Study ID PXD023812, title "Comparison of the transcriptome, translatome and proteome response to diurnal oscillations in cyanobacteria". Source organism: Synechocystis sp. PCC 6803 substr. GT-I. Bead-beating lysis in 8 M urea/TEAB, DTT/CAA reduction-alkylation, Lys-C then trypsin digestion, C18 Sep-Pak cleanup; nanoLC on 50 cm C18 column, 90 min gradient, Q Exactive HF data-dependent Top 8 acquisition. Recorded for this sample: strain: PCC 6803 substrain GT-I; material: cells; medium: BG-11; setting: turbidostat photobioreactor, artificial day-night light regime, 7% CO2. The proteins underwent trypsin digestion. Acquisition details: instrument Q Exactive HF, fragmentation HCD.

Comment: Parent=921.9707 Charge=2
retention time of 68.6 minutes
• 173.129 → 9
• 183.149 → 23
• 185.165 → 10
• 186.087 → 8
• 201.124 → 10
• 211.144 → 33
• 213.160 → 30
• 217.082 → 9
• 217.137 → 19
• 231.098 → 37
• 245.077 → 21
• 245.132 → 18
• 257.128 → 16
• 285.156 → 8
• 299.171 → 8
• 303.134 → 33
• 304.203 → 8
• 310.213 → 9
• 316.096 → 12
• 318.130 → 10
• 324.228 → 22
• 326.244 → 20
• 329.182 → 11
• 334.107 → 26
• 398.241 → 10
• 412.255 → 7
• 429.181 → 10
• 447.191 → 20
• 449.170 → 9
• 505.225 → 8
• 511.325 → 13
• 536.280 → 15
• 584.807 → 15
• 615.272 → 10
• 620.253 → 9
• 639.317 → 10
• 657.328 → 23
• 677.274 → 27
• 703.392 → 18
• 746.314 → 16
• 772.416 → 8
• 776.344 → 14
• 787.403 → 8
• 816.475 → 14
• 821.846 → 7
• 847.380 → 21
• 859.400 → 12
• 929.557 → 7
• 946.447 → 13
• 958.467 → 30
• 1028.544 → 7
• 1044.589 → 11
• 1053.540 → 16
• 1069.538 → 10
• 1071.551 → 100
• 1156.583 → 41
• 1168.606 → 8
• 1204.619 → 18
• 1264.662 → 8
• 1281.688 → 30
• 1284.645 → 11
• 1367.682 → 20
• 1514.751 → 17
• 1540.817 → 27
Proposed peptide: VLIMGSGEGNLPIIMSDP, probability 99%
PTMs: none | Elemental formula: C80H135N19O26S2 | Theoretical neutral mass: 1841.9267 Da | Matched intensity: 39% | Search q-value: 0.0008 | Organism: Synechocystis sp. | Measured neutral mass: 1841.927 Da
Fragment matches:
ion	m/z
a2	185.165
b2	213.160
y2	231.098
GNL internal	285.156
MSD-H2O internal	316.096
y3	318.130
LPI internal	324.228
b3	326.244
MSD internal	334.107
IMSD internal	447.191
y4	449.170
y6-H2O	657.328
b8	787.403
b10	958.467
b11-H2O	1053.540
b11	1071.551
b12	1168.606
b13-NH3	1264.662
b13	1281.688